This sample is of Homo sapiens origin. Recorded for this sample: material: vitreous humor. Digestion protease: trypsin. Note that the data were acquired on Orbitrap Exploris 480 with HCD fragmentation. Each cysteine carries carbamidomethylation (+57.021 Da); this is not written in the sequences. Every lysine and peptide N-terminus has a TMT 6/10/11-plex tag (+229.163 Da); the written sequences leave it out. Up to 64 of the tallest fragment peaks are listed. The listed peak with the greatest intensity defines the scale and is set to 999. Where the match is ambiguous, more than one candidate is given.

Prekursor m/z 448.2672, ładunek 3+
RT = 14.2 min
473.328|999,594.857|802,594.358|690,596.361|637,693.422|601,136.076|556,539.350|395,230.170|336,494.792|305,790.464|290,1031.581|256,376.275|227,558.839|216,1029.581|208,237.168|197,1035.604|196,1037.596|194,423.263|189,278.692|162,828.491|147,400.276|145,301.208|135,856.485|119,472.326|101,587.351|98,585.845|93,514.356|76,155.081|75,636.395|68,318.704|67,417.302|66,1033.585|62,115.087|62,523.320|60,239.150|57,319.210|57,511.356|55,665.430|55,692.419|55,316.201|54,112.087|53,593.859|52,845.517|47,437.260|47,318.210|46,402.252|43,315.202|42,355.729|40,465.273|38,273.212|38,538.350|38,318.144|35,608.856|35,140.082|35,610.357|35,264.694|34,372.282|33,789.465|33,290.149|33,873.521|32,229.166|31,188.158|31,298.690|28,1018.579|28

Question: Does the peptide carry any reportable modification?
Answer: No modification to report.

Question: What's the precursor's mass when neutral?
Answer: Result 1341.780 Da; calc: (m/z − 1.00728) × 3.

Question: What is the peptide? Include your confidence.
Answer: TRGYYPK
P(correct): 0.90

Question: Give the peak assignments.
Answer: R-NH3 immonium (112.087); Y immonium (136.076); intact tag (230.170); y2^2 (237.168); y3^2 (318.704); y1 (376.275); y2 (473.328); y3 (636.395); y5 (856.485)

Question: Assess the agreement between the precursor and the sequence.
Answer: The mass error is -1.0 ppm, as the calculated m/z is 448.2676.